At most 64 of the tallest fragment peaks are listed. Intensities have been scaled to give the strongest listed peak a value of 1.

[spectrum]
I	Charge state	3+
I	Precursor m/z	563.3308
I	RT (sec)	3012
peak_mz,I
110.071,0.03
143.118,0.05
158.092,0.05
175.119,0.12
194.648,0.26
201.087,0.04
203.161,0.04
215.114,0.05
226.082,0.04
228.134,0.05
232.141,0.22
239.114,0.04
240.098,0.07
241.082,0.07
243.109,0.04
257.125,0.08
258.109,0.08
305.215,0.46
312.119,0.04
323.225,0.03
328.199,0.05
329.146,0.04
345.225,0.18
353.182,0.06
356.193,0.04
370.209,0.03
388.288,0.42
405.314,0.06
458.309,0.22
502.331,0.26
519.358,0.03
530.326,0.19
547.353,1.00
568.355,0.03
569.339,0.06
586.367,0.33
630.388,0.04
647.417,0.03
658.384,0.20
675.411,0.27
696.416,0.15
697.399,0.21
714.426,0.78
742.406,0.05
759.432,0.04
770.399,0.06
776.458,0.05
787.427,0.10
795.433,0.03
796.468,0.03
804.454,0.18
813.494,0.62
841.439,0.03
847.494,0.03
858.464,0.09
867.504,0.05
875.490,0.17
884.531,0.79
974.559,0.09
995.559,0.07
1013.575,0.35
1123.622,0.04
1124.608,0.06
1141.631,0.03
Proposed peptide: [TMTpro]-KNQEAVQQLLGR [moderate, 70%]; else K[TMTpro]NQEAVQQLLGR [very low, 30%]
Same sequence; the site is what is uncertain.
Protein: Spectrin beta chain, non-erythrocytic 2 (Sptbn2, Q9QWN8)
Position in protein: 1262-1273
Marked peaks under the best match:
158.092	y1-NH3
175.119	y1
201.087	internal-EA
215.114	y2-NH3
228.134	internal-VQ
232.141	y2
240.098	internal-QE-H2O
243.109	internal-NQ
257.125	internal-QQ
258.109	internal-QE
305.215	intact tag
328.199	y3-NH3
329.146	internal-QEA
345.225	y3
356.193	internal-VQQ
370.209	internal-QQL
405.314	a1
458.309	y4
519.358	a2
530.326	b2-NH3
547.353	b2
569.339	y5-NH3
586.367	y5
647.417	a3
658.384	b3-NH3
675.411	b3
697.399	y6-NH3
714.426	y6
776.458	a4
787.427	b4-NH3
796.468	y7-NH3
804.454	b4
813.494	y7
847.494	a5
858.464	b5-NH3
867.504	y8-NH3
875.490	b5
884.531	y8
974.559	b6
995.559	y9-H2O
1013.575	y9
1123.622	y10-H2O
1124.608	y10-NH3
1141.631	y10

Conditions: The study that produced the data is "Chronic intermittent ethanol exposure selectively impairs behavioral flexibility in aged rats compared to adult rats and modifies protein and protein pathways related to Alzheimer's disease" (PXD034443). The sample material stems from Rattus norvegicus. Recorded for this sample: material: hippocampus; time: young adult (8 weeks old at start); tmt mix: ethanol gavage and water gavage rats; fraction: 1. Proteolysis: trypsin. Data were collected on Q Exactive HF.